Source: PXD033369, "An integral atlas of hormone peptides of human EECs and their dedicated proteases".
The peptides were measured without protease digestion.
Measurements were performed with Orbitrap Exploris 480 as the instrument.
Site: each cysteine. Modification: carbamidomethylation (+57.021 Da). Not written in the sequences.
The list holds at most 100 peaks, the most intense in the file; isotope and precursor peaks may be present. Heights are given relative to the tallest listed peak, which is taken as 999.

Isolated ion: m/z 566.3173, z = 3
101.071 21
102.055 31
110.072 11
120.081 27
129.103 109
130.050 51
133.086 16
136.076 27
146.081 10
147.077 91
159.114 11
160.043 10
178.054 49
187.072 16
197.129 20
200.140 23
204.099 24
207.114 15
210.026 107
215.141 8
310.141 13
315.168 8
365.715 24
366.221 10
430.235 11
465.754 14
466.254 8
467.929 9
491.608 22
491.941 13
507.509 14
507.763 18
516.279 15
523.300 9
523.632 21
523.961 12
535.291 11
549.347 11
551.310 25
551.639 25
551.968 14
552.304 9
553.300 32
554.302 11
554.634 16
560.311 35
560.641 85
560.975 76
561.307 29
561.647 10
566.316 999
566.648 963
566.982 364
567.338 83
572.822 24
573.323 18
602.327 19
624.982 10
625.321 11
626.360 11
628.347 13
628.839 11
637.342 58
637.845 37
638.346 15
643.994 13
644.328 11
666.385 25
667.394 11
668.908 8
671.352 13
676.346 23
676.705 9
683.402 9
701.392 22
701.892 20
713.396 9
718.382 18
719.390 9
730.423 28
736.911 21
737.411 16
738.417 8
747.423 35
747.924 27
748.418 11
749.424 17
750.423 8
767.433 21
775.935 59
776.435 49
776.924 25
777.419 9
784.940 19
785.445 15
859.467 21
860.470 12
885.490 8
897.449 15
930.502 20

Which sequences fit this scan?
[-17.0265]-QLAKELTAEKRLEGQ
Reliability: very strong

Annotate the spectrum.
imm(Q) 101.07 | imm(E) 102.06 | y1-NH3 130.05 | y1 147.08 | y2-NH3 187.07 | a2 197.13 | int. AK 200.14 | y2 204.10 | b2-H2O 207.11 | int. LT 215.14 | y6^2 365.72 | y7^2 430.24 | y8^2 465.75 | y8^2+i 466.25 | y12^3 467.93 | y13^3 491.61 | y13^3+i 491.94 | y9-NH3^2 507.76 | y9^2 516.28 | b5-H2O 535.29 | b5 553.30 | b5+i 554.30 | parent-H2O^3 560.31 | parent-NH3^3 560.64 | parent-NH3^3+i 560.98 | parent-NH3^3+2i 561.31 | parent-NH3^3+3i 561.65 | parent^3 566.32 | parent^3+i 566.65 | parent^3+2i 566.98 | y10^2 572.82 | y10^2+i 573.32 | y5 602.33 | b11^2 626.36 | y11^2 637.34 | y11^2+i 637.85 | y11^2+2i 638.35 | b6 666.39 | y12^2 701.39 | y12^2+i 701.89 | y6-NH3 713.40 | y6 730.42 | y13^2 736.91 | y13^2+i 737.41 | b13^2 747.42 | b13^2+i 747.92 | b7-H2O 749.42 | b7-H2O+i 750.42 | b7 767.43 | b14^2 775.94 | b14^2+i 776.44 | y14-NH3^2 784.94 | y14-NH3^2+i 785.45 | y7 859.47 | y7+i 860.47 | y8 930.50